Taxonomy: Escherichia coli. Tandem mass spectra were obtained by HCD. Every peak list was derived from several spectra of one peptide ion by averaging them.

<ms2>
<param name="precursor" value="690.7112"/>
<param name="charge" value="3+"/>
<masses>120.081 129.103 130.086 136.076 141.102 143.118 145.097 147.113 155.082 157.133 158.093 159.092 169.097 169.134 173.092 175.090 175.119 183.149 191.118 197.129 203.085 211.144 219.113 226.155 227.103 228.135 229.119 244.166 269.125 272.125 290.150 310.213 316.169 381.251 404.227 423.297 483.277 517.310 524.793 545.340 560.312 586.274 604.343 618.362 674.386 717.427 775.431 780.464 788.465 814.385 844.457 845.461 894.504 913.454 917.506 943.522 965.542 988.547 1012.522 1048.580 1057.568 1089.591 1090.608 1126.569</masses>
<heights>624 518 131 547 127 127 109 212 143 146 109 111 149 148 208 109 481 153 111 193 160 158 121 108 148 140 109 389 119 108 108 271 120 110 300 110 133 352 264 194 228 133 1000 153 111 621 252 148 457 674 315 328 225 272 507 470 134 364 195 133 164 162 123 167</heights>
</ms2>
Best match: IPVIAGTGANAT[Oxidation]AEAISLTQR
Estimated probability: 99%
Matched intensity: 37%
From protein: 4-hydroxy-tetrahydrodipicolinate synthase (dapA, P0A6L2)
Location: 71-91
Assigned peaks:
175.119: y1
404.227: y3
517.310: y4
604.343: y5
717.427: y6
788.465: y7
917.506: y8
988.547: y9
211.144: b2
310.213: b3
423.297: b4
780.464: b9
894.504: b10
965.542: b11
158.093: y1-NH3
183.149: a2
272.125: int(AEA)
381.251: int(PVIA)